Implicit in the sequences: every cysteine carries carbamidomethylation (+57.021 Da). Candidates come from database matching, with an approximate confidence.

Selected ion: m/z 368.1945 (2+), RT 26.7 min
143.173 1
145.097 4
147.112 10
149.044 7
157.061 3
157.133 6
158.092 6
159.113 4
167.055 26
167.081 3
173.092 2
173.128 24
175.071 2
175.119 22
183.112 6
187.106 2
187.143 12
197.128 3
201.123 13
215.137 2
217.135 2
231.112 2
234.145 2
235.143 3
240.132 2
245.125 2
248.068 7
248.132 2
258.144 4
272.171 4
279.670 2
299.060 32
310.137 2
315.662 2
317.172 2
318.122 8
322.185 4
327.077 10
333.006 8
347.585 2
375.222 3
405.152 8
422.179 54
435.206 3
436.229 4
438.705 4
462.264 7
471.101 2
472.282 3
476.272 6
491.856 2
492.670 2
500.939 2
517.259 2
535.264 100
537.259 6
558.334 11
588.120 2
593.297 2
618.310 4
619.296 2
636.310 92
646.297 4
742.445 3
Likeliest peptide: VTGM[+15.9949]GVR (confidence 0.85)
Elemental formula: C29H54N10O10S; Precursor mass error: -0.1 ppm; Share of listed intensity explained: 46%; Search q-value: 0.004; Source protein: Caspase-7 (CASP7, P55210); Organism: Homo sapiens
Annotated peaks: 158.092: y1-NH3, 173.128: a2, 175.119: y1, 183.112: b2-H2O, 201.123: b2, 231.112: y4-NH3++, 240.132: b3-H2O, 258.144: b3, 535.264: y5, 636.310: y6

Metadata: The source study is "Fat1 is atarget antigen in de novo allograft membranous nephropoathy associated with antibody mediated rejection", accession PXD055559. Organism: Homo sapiens. Sample conditions: material: kidney allograft glomeruli (laser-microdissected, FFPE). The sample was digested using trypsin. The mass spectrometer was Q Exactive.